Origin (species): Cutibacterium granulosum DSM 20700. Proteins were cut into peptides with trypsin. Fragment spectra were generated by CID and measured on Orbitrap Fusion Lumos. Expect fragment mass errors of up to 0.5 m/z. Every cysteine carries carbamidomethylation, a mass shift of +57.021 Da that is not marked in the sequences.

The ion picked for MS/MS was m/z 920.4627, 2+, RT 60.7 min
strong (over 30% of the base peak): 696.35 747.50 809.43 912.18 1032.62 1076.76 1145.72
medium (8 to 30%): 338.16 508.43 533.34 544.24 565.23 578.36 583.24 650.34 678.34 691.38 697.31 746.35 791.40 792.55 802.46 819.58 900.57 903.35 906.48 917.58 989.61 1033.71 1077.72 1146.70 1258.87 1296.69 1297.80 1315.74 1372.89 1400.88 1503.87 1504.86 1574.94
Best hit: TPETDGYSAVQLGFGAVK
Confidence in the match: 0.90
Mods: none
Molecular formula: C82H126N20O28
Calculated monoisotopic mass: 1838.9050 Da
Cleavages seen: 6 of 17
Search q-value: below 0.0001
Precursor neutral mass: 1838.911 Da
Stretches of unproven order: T1-D5, G6-Y7, A9-V10, G13-K18
What each peak is:
m/z 544.24: b5
m/z 578.36: y6
m/z 583.24: b6-H2O
m/z 691.38: y7
m/z 746.35: b7-H2O
m/z 802.46: y8-NH3
m/z 819.58: y8
m/z 900.57: y9-H2O
m/z 989.61: y10
m/z 1076.76: y11
m/z 1077.72: y11 isotope
m/z 1296.69: y13
m/z 1297.80: y13 isotope